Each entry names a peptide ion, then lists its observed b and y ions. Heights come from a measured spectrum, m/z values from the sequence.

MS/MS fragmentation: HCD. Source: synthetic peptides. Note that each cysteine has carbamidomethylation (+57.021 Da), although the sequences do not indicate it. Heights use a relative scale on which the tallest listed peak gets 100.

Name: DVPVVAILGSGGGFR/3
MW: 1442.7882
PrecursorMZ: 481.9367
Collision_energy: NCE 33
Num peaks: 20
175.119 15 y1
215.103 16 b2
247.130 2 y5²⁺
290.646 2 y6²⁺
312.155 5 b3
322.187 3 y2
379.209 8 y3
411.224 6 b4
436.230 22 y4
493.252 50 y5
510.292 6 b5
580.284 26 y6
581.329 11 b6
637.305 100 y7
694.413 2 b7
750.389 37 y8
863.473 13 y9
934.510 20 y10
1033.579 20 y11
1132.647 3 y12

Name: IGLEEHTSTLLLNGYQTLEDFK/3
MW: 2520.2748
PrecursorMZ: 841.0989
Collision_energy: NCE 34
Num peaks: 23
147.113 23 y1
171.113 6 b2
294.181 53 y2
409.208 34 y3
484.738 6 b9²⁺
538.251 34 y4
541.280 15 b10²⁺
651.335 34 y5
679.341 13 b6
739.896 6 b14²⁺
752.383 65 y6
780.389 15 b7
867.421 9 b8
880.441 30 y7
968.468 61 b9
1043.504 16 y8
1055.029 10 y18²⁺
1081.552 100 b10
1100.526 61 y9
1194.636 77 b11
1214.569 56 y10
1307.721 15 b12
1327.653 19 y11

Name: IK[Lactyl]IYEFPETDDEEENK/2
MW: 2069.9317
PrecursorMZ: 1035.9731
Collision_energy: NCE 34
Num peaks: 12
147.113 4 y1
261.156 6 y2
314.207 100 b2
390.198 5 y3
427.292 27 b3
519.241 9 y4
648.284 11 y5
763.310 10 y6
979.385 6 y8
1205.480 47 y10
1352.549 16 y11
1757.739 5 y14

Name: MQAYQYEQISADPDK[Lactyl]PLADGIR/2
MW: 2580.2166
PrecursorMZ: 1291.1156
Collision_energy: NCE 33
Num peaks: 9
175.119 13 y1
260.106 26 b2
331.143 19 b3
345.224 42 y3
741.425 27 y7
941.541 51 y8
1153.621 100 y10
1426.717 36 y13
1539.801 9 y14

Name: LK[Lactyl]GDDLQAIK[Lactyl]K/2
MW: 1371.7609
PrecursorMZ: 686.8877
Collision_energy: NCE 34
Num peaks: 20
147.113 7 y1
314.207 44 b2
347.229 51 y2
371.229 14 b3
421.716 2 b7²⁺
460.313 19 y3
486.256 3 b4
531.350 24 y4
601.283 7 b5
630.346 10 y10²⁺
659.409 10 y5
714.367 3 b6
772.493 10 y6
842.425 2 b7
887.520 10 y7
913.463 13 b8
1002.547 11 y8
1026.547 2 b9
1059.568 100 y9
1259.684 11 y10

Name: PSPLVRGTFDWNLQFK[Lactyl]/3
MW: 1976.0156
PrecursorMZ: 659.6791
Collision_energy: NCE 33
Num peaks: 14
110.071 9 y1²⁺
185.092 2 b2
282.145 1 b3
454.237 6 y6²⁺
478.272 7 b9²⁺
585.285 1 y8²⁺
635.809 6 y9²⁺
650.398 20 b6
664.320 3 y10²⁺
707.420 100 b7
808.468 55 b8
1169.563 19 y8
1270.610 3 y9
1327.632 28 y10

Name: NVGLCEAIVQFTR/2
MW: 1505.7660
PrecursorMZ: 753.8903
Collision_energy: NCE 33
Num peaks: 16
175.119 13 y1
214.119 60 b2
271.140 36 b3
276.167 5 y2
384.224 4 b4
423.235 12 y3
551.294 20 y4
562.282 2 y9²⁺
650.362 39 y5
744.334 2 b7
763.446 31 y6
834.483 43 y7
963.526 44 y8
1123.556 91 y9
1236.641 18 y10
1293.662 100 y11

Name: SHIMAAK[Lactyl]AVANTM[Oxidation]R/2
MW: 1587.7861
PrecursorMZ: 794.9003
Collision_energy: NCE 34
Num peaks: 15
175.119 21 y1
225.098 100 b2
338.182 73 b3
469.223 15 b4
540.260 12 b5
608.282 6 y5
611.297 10 b6
707.350 7 y6
778.388 12 y7
811.413 9 b7
978.504 10 y8
1049.541 14 y9
1120.578 13 y10
1251.618 39 y11
1364.703 14 y12

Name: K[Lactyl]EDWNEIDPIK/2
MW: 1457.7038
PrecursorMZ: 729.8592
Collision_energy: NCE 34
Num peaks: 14
147.113 47 y1
260.197 15 y2
330.166 29 b2
357.250 100 y3
445.193 40 b3
472.277 33 y4
585.361 12 y5
631.272 5 b4
714.403 10 y6
828.446 26 y7
874.358 8 b6
1014.525 22 y8
1129.552 43 y9
1258.595 19 y10

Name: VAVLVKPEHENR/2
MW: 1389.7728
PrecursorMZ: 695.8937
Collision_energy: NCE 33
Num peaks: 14
171.113 16 b2
175.119 10 y1
270.181 42 b3
289.162 8 y2
383.265 28 b4
455.230 14 y7²⁺
555.263 5 y4
561.307 7 y9²⁺
610.841 11 y10²⁺
781.359 100 y6
909.454 44 y7
1008.522 26 y8
1121.606 19 y9
1220.675 6 y10

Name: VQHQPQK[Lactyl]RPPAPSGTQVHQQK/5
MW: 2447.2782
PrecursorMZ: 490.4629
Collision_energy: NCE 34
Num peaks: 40
147.113 22 y1
228.134 16 b2
247.130 5 b4²⁺
270.648 19 y4²⁺
275.171 11 y2
295.656 5 b5²⁺
320.182 10 y5²⁺
358.865 34 b8³⁺
359.685 5 b6²⁺
365.193 56 b3
370.528 72 y10³⁺
384.212 5 y6²⁺
391.216 23 b9³⁺
394.207 4 y11³⁺
403.230 21 y3
423.567 6 b10³⁺
434.735 14 y7²⁺
447.246 9 b11³⁺
463.246 33 y8²⁺
493.252 50 b4
506.762 65 y9²⁺
510.943 6 y14³⁺
537.794 46 b8²⁺
540.289 91 y4
555.289 100 y10²⁺
561.297 9 b15³⁺
577.648 6 y15³⁺
586.320 22 b9²⁺
639.357 46 y5
652.685 40 y17³⁺
670.365 62 b11²⁺
687.860 11 y13²⁺
767.416 21 y6
841.442 10 b15²⁺
865.968 13 y15²⁺
868.464 7 y7
925.485 18 y8
1012.517 36 y9
1074.580 5 b8
1109.570 9 y10

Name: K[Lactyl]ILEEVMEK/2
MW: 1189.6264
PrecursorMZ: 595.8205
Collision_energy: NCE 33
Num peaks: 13
147.113 17 y1
276.155 9 y2
314.207 20 b2
407.196 24 y3
427.292 8 b3
506.264 14 y4
556.334 3 b4
635.307 12 y5
685.377 2 b5
764.349 23 y6
784.445 2 b6
877.434 100 y7
990.518 16 y8

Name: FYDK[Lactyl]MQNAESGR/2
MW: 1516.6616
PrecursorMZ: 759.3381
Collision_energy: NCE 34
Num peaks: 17
175.119 39 y1
232.140 9 y2
311.139 14 b2
319.172 37 y3
426.166 13 b3
443.194 10 b6²⁺
448.215 18 y4
519.252 28 y5
626.282 10 b4
633.295 50 y6
757.323 4 b5
761.354 68 y7
892.394 100 y8
1070.461 3 b8
1092.510 46 y9
1207.537 99 y10
1370.600 5 y11